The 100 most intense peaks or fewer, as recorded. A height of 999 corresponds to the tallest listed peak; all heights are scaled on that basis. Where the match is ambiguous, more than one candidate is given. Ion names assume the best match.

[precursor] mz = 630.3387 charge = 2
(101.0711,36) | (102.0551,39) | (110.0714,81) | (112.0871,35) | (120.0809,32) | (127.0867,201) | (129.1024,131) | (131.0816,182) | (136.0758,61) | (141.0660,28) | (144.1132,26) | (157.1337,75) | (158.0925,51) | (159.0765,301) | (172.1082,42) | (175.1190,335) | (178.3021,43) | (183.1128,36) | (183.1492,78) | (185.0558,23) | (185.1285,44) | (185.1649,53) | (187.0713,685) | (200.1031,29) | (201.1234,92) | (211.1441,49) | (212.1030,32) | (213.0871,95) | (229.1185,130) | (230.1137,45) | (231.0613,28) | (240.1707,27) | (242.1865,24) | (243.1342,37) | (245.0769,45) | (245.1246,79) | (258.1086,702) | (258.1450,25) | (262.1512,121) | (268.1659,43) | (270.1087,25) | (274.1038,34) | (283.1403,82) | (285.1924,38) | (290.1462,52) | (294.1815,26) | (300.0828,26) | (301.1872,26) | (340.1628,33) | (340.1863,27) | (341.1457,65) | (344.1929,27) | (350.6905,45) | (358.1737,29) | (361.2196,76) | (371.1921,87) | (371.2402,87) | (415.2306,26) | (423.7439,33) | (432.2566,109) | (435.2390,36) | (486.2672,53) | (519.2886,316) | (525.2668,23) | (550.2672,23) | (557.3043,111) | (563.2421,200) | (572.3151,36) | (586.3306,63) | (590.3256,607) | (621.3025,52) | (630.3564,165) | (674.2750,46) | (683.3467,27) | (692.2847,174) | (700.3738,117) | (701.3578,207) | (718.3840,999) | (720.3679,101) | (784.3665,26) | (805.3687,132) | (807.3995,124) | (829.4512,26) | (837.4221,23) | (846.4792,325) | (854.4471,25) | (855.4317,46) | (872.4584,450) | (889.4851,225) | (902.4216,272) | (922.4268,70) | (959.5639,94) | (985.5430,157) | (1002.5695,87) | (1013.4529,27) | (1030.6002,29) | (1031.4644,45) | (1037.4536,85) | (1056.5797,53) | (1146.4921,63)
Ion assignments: y1 at 175.1190 | y2 at 262.1512 | y3 at 361.2196 | y4 at 432.2566 | y5 at 519.2886 | y6 at 590.3256 | y7 at 718.3840 | y8 at 889.4851 | y9 at 1002.5695 | b2 at 187.0713 | b3 at 258.1086 | b4 at 371.1921 | y1-NH3 at 158.0925 | y2-NH3 at 245.1246 | y3-NH3 at 344.1929 | y4-NH3 at 415.2306 | y6-H2O at 572.3151 | y7-H2O at 700.3738 | y7-NH3 at 701.3578 | y7-H2O++ at 350.6905 | y8-NH3 at 872.4584 | y9-NH3 at 985.5430 | y10-NH3 at 1056.5797 | b5-NH3 at 525.2668 | a2 at 159.0765 | a3 at 230.1137 | int AL-CO at 157.1337 | int QA-CO at 172.1082 | int AL at 185.1285 | int QA at 200.1031 | int SAV at 258.1450 | int LK(+43.01) at 285.1924 | int QASA at 358.1737 | immonium Q at 101.0711 | immonium R-NH3 at 112.0871
Candidates, best first:
1. DAALK(+43.01)QASAVSR - very likely
Elemental formula: C51H90N18O19; Intensity explained: 58%; Cleavages seen: 10 of 11; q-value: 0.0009; Taxon: Scylla paramamosain; Precursor neutral mass: 1258.663 Da; Stretches of unproven order: D1-A2

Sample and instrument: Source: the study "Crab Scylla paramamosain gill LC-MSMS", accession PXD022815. Sample source (organism): Scylla paramamosain. Proteins were cut into peptides with trypsin. Instrument and fragmentation method: Orbitrap Fusion Lumos, HCD.